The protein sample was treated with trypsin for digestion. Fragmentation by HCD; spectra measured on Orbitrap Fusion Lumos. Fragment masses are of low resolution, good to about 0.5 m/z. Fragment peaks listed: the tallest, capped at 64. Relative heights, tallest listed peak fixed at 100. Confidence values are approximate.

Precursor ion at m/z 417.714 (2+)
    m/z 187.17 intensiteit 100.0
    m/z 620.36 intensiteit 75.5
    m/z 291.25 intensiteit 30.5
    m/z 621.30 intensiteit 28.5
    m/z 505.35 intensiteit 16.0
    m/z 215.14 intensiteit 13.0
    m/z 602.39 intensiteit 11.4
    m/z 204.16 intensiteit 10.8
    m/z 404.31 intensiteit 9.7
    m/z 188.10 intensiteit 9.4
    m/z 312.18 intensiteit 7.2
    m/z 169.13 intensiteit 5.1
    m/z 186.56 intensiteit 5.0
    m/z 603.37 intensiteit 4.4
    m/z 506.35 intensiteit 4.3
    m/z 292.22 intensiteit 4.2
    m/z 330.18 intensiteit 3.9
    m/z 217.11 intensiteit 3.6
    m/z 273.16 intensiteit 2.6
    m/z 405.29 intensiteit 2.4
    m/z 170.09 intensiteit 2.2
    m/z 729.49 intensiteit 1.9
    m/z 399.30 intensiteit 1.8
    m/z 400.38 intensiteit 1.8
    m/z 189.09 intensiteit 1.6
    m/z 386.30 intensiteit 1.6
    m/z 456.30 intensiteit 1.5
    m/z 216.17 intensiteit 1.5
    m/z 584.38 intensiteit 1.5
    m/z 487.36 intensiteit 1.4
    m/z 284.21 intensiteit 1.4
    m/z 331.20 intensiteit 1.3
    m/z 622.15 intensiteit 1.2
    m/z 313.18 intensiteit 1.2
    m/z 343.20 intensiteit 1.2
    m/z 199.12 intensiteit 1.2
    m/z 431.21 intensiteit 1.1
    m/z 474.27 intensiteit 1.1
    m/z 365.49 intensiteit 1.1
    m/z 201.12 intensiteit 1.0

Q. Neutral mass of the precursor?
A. 833.413 Da, from (m/z − 1.00728) × 2.

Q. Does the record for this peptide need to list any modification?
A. Nope.

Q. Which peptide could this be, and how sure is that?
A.
  DVDTLSGK (99%)

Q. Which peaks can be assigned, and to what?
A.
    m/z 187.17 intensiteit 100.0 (a2)
    m/z 620.36 intensiteit 75.5 (y6)
    m/z 291.25 intensiteit 30.5 (y3)
    m/z 621.30 intensiteit 28.5 (y6 isotope)
    m/z 505.35 intensiteit 16.0 (y5)
    m/z 215.14 intensiteit 13.0 (b2)
    m/z 602.39 intensiteit 11.4 (y6-H2O)
    m/z 204.16 intensiteit 10.8 (y2)
    m/z 404.31 intensiteit 9.7 (y4)
    m/z 188.10 intensiteit 9.4 (?)
    m/z 312.18 intensiteit 7.2 (b3-H2O)
    m/z 169.13 intensiteit 5.1 (?)
    m/z 186.56 intensiteit 5.0 (?)
    m/z 603.37 intensiteit 4.4 (?)
    m/z 506.35 intensiteit 4.3 (y5 isotope)
    m/z 292.22 intensiteit 4.2 (?)
    m/z 330.18 intensiteit 3.9 (b3)
    m/z 217.11 intensiteit 3.6 (?)
    m/z 273.16 intensiteit 2.6 (y3-H2O)
    m/z 405.29 intensiteit 2.4 (y4 isotope)
    m/z 170.09 intensiteit 2.2 (?)
    m/z 729.49 intensiteit 1.9 (?)
    m/z 399.30 intensiteit 1.8 (?)
    m/z 400.38 intensiteit 1.8 (?)
    m/z 189.09 intensiteit 1.6 (?)
    m/z 386.30 intensiteit 1.6 (?)
    m/z 456.30 intensiteit 1.5 (?)
    m/z 216.17 intensiteit 1.5 (?)
    m/z 584.38 intensiteit 1.5 (?)
    m/z 487.36 intensiteit 1.4 (?)
    m/z 284.21 intensiteit 1.4 (?)
    m/z 331.20 intensiteit 1.3 (?)
    m/z 622.15 intensiteit 1.2 (?)
    m/z 313.18 intensiteit 1.2 (?)
    m/z 343.20 intensiteit 1.2 (?)
    m/z 199.12 intensiteit 1.2 (?)
    m/z 431.21 intensiteit 1.1 (?)
    m/z 474.27 intensiteit 1.1 (?)
    m/z 365.49 intensiteit 1.1 (?)
    m/z 201.12 intensiteit 1.0 (?)

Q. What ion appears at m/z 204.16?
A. m/z 204.16 is y2: the last 2 residues (GK), charge 1+.

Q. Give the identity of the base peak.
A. m/z 187.17 represents a2, namely the first 2 residues (DV), charge 1+, minus CO.

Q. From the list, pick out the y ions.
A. y2, y3, y4, y5 and y6.